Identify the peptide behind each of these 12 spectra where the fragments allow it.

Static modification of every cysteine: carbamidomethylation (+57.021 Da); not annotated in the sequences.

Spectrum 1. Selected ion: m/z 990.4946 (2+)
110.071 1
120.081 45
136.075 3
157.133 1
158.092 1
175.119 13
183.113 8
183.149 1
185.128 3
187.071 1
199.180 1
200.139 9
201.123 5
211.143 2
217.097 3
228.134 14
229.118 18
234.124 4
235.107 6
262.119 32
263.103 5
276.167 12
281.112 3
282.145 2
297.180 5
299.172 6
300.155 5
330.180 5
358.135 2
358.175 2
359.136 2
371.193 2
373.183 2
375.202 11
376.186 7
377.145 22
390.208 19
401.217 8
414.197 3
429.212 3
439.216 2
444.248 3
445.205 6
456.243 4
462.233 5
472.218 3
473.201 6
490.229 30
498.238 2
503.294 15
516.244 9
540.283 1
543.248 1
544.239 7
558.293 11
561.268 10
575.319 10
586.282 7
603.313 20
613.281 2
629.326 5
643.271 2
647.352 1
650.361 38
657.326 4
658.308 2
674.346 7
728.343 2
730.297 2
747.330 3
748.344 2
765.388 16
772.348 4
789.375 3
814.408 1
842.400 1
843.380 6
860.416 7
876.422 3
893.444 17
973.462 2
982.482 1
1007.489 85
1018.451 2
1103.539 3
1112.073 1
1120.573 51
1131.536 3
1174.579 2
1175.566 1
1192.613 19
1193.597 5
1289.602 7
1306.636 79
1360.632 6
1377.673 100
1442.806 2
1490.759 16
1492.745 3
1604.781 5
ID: LDFNLADAINQDFLNTR [high, 99%]
Mods: none
Chemical formula: C87H134N24O29
Explained intensity: 82%
Bonds covered: 15 of 16
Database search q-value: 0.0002
Ion assignments:
| m/z | ion |
|---|---|
| 1377.673 | y12+ |
| 1007.489 | y8+ |
| 1306.636 | y11+ |
| 1120.573 | y9+ |
| 120.081 | immonium F |
| 650.361 | y5+ |
| 262.119 | FN internal |
| 490.229 | b4+ |
| 377.145 | DFN internal |
| 603.313 | b5+ |
| 390.208 | y3+ |
| 229.118 | b2+ |
| 893.444 | y7+ |
| 1490.759 | y13+ |
| 765.388 | y6+ |
| 503.294 | y4+ |
| 228.134 | NL internal |
| 175.119 | y1+ |
| 276.167 | y2+ |
| 375.202 | FNL internal |
| 575.319 | a5+ |
| 200.139 | NL-CO internal |
| 586.282 | b5-NH3+ |
| 376.186 | b3+ |
| 674.346 | b6+ |
| 860.416 | b8+ |
| 1289.602 | y11-NH3+ |
| 473.201 | b4-NH3+ |
| 843.380 | b8-NH3+ |
| 235.107 | DF-CO internal |
| 299.172 | NLA internal |
| 201.123 | a2+ |
| 300.155 | LAD internal |
| 263.103 | DF internal |
| 462.233 | a4+ |
| 234.124 | FN-CO internal |
| 657.326 | b6-NH3+ |
| 772.348 | b7-NH3+ |
| 1103.539 | y9-NH3+ |
| 472.218 | b4-H2O+ |
| 789.375 | b7+ |
| 185.128 | LA internal |
| 414.197 | NLAD internal |
| 373.183 | y3-NH3+ |
| 358.175 | b3-H2O+ |
| 371.193 | LADA internal |
| 358.135 | NQD internal |
| 1174.579 | y10-NH3+ |
| 157.133 | LA-CO internal |
| 842.400 | b8-H2O+ |
| 187.071 | AD internal |
| 158.092 | y1-NH3+ |

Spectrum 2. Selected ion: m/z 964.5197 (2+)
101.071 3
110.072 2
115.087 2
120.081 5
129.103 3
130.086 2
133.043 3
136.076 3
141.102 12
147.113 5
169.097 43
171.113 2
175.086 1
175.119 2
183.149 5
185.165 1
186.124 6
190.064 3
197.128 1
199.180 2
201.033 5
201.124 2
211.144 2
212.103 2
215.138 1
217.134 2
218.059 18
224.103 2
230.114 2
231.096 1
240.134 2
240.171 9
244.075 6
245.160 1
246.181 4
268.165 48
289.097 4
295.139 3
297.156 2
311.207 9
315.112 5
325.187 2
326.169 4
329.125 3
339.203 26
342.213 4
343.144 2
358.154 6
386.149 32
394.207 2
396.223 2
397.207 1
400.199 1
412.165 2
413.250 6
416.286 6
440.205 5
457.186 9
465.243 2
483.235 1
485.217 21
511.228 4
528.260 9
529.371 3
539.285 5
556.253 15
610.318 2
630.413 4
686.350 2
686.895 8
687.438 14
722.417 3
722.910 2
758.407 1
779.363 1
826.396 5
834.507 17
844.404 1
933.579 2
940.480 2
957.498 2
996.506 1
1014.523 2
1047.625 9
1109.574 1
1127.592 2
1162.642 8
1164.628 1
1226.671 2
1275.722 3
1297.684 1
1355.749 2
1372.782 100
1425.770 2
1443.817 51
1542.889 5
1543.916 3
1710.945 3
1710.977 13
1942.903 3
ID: GCPAVAPIDNVFGTLGLVK [high, 99%]
Mods: only the fixed ones
Chemical formula: C87H142N22O25S
Explained intensity: 77%
Bonds covered: 16 of 18
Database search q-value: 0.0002
Ion assignments:
| m/z | ion |
|---|---|
| 1372.782 | y13+ |
| 1443.817 | y14+ |
| 268.165 | PAV internal |
| 169.097 | PA internal |
| 386.149 | b4+ |
| 339.203 | PAVA internal |
| 485.217 | b5+ |
| 218.059 | b2+ |
| 834.507 | y8+ |
| 556.253 | b6+ |
| 687.438 | y7+ |
| 1710.977 | y17+ |
| 141.102 | PA-CO internal |
| 1047.625 | y10+ |
| 528.260 | a6+ |
| 686.895 | y13++ |
| 1162.642 | y11+ |
| 416.286 | y4+ |
| 358.154 | a4+ |
| 120.081 | immonium F |
| 147.113 | y1+ |
| 1542.889 | y15+ |
| 315.112 | b3+ |
| 183.149 | PI-CO internal |
| 539.285 | PIDNV internal |
| 326.169 | PID internal |
| 630.413 | y6+ |
| 246.181 | y2+ |
| 722.417 | y14++ |
| 190.064 | a2+ |
| 329.125 | CPA internal |
| 529.371 | y5+ |
| 1275.722 | y12+ |
| 129.103 | y1-H2O+ |
| 133.043 | immonium C(cam) |
| 933.579 | y9+ |
| 211.144 | PI internal |
| 130.086 | y1-NH3+ |
| 171.113 | AV internal |
| 1355.749 | y13-NH3+ |
| 686.350 | PIDNVF internal |
| 197.128 | TL-H2O internal |
| 215.138 | TL internal |
| 397.207 | APID internal |

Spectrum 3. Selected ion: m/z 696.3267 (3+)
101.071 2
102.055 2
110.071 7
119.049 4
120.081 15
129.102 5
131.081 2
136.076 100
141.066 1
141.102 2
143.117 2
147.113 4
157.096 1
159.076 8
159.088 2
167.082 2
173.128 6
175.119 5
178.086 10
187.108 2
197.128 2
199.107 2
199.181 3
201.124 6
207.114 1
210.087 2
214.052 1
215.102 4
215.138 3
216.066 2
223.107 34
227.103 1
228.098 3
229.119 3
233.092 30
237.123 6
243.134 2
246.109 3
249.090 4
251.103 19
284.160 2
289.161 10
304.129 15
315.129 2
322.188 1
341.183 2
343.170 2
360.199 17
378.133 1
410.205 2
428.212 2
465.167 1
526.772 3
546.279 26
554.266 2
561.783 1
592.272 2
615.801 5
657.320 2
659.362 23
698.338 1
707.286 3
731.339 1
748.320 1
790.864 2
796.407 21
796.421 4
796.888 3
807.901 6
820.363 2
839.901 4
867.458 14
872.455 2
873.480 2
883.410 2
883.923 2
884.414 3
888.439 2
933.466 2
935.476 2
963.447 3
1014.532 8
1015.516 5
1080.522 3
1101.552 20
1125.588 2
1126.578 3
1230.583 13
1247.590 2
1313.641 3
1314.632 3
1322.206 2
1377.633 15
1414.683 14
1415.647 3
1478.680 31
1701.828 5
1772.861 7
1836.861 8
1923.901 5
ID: YSASSLTM(ox)ESFAHLWAGGR [high, 99%]
Mods: oxidation on M8
Chemical formula: C92H135N25O29S
Explained intensity: 77%
Bonds covered: 16 of 18
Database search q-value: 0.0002
Ion assignments:
| m/z | ion |
|---|---|
| 136.076 | immonium Y |
| 223.107 | a2+ |
| 1478.680 | y13+ |
| 233.092 | b2-H2O+ |
| 546.279 | y5+ |
| 659.362 | y6+ |
| 1101.552 | y10+ |
| 251.103 | b2+ |
| 360.199 | y4+ |
| 304.129 | b3-H2O+ |
| 1377.633 | y12+ |
| 120.081 | immonium F |
| 867.458 | y8+ |
| 1414.683 | y13-CH4SO+ |
| 1230.583 | y11+ |
| 289.161 | y3+ |
| 1014.532 | y9+ |
| 1836.861 | y17+ |
| 159.076 | SA internal |
| 110.071 | immonium H |
| 1772.861 | y17-CH4SO+ |
| 807.901 | y15-CH4SO++ |
| 201.124 | SL internal |
| 173.128 | SL-CO internal |
| 1701.828 | y16-CH4SO+ |
| 1923.901 | y18+ |
| 175.119 | y1+ |
| 615.801 | y11++ |
| 796.421 | y7+ |
| 249.090 | TM(ox) internal |
| 839.901 | y15++ |
| 228.098 | SAS-H2O internal |
| 215.138 | LT internal |
| 246.109 | SAS internal |
| 1313.641 | y12-CH4SO+ |
| 131.081 | SA-CO internal |
| 883.410 | y16++ |
| 102.055 | immonium E |
| 197.128 | LT-H2O internal |
| 343.170 | y4-NH3+ |
| 378.133 | TM(ox)E internal |
| 141.066 | SA-H2O internal |
| 322.188 | AHL internal |
| 465.167 | TM(ox)ES internal |
| 731.339 | y13-NH3++ |

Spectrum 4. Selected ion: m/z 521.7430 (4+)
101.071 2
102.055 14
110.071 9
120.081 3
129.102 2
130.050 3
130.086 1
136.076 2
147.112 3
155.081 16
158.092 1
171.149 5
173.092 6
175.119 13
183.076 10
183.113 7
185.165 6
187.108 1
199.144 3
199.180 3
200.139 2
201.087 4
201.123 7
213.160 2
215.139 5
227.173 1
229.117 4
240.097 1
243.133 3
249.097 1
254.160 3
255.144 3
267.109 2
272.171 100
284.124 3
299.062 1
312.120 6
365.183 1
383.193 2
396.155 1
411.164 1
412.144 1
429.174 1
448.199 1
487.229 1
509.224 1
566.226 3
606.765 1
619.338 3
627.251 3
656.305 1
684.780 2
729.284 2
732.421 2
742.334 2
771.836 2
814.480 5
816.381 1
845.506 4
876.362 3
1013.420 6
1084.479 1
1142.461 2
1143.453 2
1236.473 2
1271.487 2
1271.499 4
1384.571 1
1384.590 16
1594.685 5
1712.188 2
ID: EAEVIEEHFYHQQGDPR [fairly high, 90%]
Mods: none
Chemical formula: C91H130N26O31
Explained intensity: 61%
Bonds covered: 5 of 16
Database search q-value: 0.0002
Ion assignments:
| m/z | ion |
|---|---|
| 272.171 | y2+ |
| 102.055 | a1+ |
| 175.119 | y1+ |
| 183.076 | b2-H2O+ |
| 110.071 | immonium H |
| 201.123 | EV-CO internal |
| 185.165 | VI-CO internal |
| 173.092 | a2+ |
| 312.120 | b3-H2O+ |
| 215.139 | IE-CO internal |
| 201.087 | b2+ |
| 229.117 | EV internal |
| 120.081 | immonium F |
| 255.144 | y2-NH3+ |
| 243.133 | IE internal |
| 254.160 | y2-H2O+ |
| 213.160 | VI internal |
| 136.076 | immonium Y |
| 771.836 | y12++ |
| 101.071 | immonium Q |
| 267.109 | EH internal |
| 158.092 | y1-NH3+ |
| 429.174 | QQGD internal |
| 448.199 | HFY internal |
| 1084.479 | b9+ |
| 249.097 | EH-H2O internal |

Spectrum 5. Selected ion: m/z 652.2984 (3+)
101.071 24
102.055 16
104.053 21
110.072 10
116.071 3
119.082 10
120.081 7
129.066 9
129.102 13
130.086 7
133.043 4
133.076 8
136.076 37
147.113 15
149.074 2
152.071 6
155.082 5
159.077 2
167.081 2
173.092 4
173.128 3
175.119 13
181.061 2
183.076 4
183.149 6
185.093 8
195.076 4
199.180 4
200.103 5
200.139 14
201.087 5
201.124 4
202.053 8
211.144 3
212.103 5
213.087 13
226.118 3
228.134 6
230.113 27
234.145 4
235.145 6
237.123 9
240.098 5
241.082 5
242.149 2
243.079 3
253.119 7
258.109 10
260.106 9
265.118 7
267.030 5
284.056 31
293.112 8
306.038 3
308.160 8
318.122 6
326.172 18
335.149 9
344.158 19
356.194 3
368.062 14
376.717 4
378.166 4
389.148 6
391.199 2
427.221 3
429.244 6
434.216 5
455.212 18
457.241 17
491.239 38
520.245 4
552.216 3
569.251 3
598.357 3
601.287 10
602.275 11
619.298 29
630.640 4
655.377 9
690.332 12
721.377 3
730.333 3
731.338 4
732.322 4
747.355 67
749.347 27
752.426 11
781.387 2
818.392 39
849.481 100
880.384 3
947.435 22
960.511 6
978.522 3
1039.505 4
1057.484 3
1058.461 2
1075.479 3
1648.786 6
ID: TQNIYEMQEAGAQGVCR [high, 99%]
Mods: only the fixed ones
Chemical formula: C79H127N25O29S2
Explained intensity: 57%
Bonds covered: 14 of 16
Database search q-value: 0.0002
Ion assignments:
| m/z | ion |
|---|---|
| 747.355 | y7+ |
| 818.392 | y8+ |
| 491.239 | y4+ |
| 136.076 | immonium Y |
| 619.298 | y5+ |
| 749.347 | b6+ |
| 230.113 | b2+ |
| 101.071 | immonium Q |
| 947.435 | y9+ |
| 104.053 | immonium M |
| 344.158 | b3+ |
| 457.241 | b4+ |
| 102.055 | immonium E |
| 200.139 | NI-CO internal |
| 213.087 | b2-NH3+ |
| 175.119 | y1+ |
| 690.332 | y6+ |
| 602.275 | y5-NH3+ |
| 258.109 | QE internal |
| 335.149 | y2+ |
| 260.106 | MQ internal |
| 129.066 | AG internal |
| 293.112 | YE internal |
| 265.118 | YE-CO internal |
| 228.134 | NI internal |
| 429.244 | a4+ |
| 318.122 | y2-NH3+ |
| 389.148 | EMQ internal |
| 201.087 | EA internal |
| 434.216 | y3+ |
| 212.103 | b2-H2O+ |
| 200.103 | AQ internal |
| 240.098 | QE-H2O internal |
| 732.322 | b6-NH3+ |
| 173.092 | EA-CO internal |
| 731.338 | b6-H2O+ |
| 183.076 | EA-H2O internal |
| 133.043 | immonium C(cam) |
| 356.194 | QNI internal |
| 880.384 | b7+ |
| 1057.484 | y10-H2O+ |
| 730.333 | y7-NH3+ |
| 1058.461 | y10-NH3+ |
| 391.199 | NIY internal |

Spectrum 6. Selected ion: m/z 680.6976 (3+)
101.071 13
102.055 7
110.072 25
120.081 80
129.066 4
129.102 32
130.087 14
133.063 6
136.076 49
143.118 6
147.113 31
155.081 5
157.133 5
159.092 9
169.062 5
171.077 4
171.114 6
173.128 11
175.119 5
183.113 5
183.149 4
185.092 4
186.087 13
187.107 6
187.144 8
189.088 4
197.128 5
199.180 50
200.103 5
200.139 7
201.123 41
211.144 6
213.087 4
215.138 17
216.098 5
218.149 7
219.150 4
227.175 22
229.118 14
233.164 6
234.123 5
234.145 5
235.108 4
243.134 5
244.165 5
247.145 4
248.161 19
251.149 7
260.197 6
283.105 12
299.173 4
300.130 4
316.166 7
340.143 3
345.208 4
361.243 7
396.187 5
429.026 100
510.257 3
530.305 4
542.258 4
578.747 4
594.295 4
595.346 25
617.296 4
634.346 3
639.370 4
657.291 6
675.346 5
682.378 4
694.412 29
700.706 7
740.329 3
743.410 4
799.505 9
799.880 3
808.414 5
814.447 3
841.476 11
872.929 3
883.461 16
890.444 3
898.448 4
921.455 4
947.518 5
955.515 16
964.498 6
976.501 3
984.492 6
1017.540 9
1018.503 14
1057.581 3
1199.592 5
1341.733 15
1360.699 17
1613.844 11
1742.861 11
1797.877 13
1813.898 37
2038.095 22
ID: LLANREADTTNFVSFITK [high, 99%]
Mods: none
Chemical formula: C91H146N24O29
Explained intensity: 38%
Bonds covered: 11 of 17
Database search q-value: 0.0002
Ion assignments:
| m/z | ion |
|---|---|
| 120.081 | immonium F |
| 199.180 | a2+ |
| 1813.898 | y16+ |
| 129.102 | y1-H2O+ |
| 147.113 | y1+ |
| 694.412 | y6+ |
| 595.346 | y5+ |
| 227.175 | b2+ |
| 248.161 | y2+ |
| 883.461 | b8+ |
| 955.515 | y8+ |
| 130.087 | y1-NH3+ |
| 841.476 | y7+ |
| 1742.861 | y15+ |
| 361.243 | y3+ |
| 102.055 | immonium E |
| 984.492 | b9+ |
| 1199.592 | b11+ |
| 299.173 | LAN internal |
| 898.448 | y16-H2O++ |

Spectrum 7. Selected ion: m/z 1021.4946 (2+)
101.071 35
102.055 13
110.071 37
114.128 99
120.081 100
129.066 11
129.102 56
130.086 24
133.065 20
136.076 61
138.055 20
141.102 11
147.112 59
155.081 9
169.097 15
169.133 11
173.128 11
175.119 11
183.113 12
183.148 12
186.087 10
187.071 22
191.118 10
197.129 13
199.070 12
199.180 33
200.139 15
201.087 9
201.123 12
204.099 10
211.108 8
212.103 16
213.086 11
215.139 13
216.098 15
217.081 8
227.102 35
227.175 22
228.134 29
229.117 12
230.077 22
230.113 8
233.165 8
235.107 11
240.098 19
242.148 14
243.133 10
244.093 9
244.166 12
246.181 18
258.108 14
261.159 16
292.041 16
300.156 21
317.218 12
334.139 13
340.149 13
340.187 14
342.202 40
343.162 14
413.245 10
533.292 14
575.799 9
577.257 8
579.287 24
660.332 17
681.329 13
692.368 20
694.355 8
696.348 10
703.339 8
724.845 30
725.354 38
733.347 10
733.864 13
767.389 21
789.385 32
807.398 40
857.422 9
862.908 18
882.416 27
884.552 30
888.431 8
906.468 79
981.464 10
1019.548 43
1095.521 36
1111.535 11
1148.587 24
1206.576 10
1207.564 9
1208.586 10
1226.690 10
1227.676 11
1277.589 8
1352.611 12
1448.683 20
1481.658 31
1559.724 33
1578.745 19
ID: no peptide assigned

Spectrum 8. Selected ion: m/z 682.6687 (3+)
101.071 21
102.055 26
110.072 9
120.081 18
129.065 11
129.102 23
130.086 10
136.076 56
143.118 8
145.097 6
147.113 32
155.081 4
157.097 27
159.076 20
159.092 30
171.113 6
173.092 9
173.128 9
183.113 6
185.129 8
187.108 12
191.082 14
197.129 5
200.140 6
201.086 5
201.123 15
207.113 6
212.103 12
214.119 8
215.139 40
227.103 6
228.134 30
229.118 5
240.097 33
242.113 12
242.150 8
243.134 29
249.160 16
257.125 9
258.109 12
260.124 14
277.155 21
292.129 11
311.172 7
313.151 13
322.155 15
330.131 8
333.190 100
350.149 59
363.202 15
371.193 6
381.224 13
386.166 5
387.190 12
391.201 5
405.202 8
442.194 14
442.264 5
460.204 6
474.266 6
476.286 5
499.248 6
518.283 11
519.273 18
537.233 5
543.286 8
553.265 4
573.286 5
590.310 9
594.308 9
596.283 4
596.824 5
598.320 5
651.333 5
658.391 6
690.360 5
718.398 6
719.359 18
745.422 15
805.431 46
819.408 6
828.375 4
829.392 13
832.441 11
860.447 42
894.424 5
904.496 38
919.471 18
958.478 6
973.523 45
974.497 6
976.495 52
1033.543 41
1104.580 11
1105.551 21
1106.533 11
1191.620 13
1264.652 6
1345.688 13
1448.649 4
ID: none found

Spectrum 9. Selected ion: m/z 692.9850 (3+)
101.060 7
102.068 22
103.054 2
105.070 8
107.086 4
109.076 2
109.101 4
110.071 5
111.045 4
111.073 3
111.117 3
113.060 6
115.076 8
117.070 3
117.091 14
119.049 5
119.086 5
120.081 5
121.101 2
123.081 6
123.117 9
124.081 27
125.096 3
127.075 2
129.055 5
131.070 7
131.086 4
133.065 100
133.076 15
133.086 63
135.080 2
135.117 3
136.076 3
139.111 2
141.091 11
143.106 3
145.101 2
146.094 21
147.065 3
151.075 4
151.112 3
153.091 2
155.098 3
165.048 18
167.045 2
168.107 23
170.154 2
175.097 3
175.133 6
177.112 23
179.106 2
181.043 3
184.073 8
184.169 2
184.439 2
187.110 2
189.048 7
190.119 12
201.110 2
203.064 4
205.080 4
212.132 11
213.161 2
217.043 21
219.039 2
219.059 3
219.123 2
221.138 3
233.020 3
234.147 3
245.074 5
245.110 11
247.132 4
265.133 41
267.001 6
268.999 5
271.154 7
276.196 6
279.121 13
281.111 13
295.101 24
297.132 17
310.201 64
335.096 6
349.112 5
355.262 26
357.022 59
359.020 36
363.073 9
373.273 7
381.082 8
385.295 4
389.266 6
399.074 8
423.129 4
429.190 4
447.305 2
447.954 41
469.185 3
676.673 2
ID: no reliable match

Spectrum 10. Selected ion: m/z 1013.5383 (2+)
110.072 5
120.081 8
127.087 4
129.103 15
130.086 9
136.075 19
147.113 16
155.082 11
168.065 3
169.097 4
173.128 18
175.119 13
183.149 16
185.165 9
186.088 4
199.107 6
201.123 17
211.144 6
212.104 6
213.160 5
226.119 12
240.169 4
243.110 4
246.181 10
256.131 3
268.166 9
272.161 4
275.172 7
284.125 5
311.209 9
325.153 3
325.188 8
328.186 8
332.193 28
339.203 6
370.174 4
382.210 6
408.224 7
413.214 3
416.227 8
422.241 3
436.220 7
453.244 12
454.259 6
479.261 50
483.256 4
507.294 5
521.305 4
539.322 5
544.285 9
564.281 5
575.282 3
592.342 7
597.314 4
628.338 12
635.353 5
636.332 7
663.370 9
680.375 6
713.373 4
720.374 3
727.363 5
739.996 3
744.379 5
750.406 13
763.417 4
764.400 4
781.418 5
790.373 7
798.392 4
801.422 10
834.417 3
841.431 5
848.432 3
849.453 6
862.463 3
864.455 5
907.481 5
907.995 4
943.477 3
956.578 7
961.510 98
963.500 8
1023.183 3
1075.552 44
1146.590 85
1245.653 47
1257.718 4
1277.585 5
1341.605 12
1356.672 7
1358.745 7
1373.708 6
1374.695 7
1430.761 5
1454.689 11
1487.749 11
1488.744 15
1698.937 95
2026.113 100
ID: no reliable match

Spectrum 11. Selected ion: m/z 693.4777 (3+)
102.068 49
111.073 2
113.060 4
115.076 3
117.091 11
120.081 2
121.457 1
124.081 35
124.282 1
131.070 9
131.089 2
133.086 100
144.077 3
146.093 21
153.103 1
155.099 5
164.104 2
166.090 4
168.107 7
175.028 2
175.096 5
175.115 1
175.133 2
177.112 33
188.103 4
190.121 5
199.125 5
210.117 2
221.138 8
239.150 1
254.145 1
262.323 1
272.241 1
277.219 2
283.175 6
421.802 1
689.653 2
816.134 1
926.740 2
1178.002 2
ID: no confident match

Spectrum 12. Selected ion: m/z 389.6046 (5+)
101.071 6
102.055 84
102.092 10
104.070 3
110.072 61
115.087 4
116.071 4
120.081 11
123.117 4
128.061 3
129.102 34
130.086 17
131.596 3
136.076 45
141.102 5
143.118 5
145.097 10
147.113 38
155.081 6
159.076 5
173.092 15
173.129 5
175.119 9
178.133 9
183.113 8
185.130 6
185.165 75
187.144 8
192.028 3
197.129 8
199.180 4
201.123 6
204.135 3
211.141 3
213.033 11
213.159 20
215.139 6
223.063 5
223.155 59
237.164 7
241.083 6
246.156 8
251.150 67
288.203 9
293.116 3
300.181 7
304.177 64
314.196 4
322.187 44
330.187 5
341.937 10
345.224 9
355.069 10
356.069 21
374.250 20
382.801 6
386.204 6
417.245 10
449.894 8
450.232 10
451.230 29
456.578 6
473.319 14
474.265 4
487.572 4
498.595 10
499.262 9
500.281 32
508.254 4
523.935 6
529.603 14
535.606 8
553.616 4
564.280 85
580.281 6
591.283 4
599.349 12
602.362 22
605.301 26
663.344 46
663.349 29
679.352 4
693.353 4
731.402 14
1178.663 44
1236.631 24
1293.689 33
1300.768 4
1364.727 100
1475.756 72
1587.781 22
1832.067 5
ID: KESLTFESFLCERLGK [very low, 30%] / something else [medium, 70%]
Ion assignments:
| m/z | ion |
|---|---|
| 102.055 | immonium E |
| 147.113 | y1+ |
| 129.102 | y1-H2O+ |
| 602.362 | y5+ |
| 130.086 | y1-NH3+ |
| 173.092 | b3++ |
| 473.319 | y4+ |
| 120.081 | immonium F |
| 237.164 | y4++ |
| 386.204 | prec-NH3^5 |
| 693.353 | y11++ |
| 204.135 | y2+ |

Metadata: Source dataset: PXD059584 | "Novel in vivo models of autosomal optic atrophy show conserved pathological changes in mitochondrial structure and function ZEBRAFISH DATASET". Sample source (organism): Danio rerio. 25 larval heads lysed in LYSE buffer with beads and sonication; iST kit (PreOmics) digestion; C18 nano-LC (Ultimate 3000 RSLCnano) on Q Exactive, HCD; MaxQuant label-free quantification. Experimental condition: material: larval heads. The digest was prepared with trypsin. Source instrument: Q Exactive. Peaks come from MaxQuant's processed lists, in which most multiply charged fragments are given as 1+.